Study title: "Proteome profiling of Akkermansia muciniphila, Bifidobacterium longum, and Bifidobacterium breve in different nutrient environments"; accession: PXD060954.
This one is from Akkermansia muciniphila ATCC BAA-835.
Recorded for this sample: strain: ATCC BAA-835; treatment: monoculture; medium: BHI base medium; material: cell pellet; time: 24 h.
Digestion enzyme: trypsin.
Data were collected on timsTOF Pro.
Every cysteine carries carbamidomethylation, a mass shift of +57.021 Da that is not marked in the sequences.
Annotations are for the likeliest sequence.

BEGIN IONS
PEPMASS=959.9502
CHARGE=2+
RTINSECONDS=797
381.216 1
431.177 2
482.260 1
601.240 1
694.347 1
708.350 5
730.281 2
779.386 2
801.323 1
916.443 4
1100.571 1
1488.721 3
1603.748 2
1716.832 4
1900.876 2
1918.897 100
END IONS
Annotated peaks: 381.216 [y3 +YAK] | 482.260 [y4 +T] | 708.350 [y6 +PE] | 779.386 [y7 +A] | 916.443 [y8 +H] | 1100.571 [y10 +AI] | 694.347 [y13²⁺ +SEA] | 1488.721 [y14 +T] | 1603.748 [y15 +D] | 1716.832 [y16 +I] | 431.177 [b4] | 601.240 [b6-H2O] | 730.281 [b7-H2O] | 801.323 [b8-H2O] | 1918.897 [prec]
Candidate sequences:
#1 SDIDTSEAAIHAPETYAK | 99%
Modifications: none; Calculated monoisotopic mass: 1917.8956 Da; Precursor mass error: -5.1 ppm; Cleavages seen: 10 of 17; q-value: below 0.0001; Source protein: DUF1015 domain-containing protein (Amuc_0704, B2UQ06); Residues: 50-67; Observed mass: 1917.886 Da; Residues the ladder does not order: S1-D2, S6-A8, A9-I10, P13-E14, Y16-K18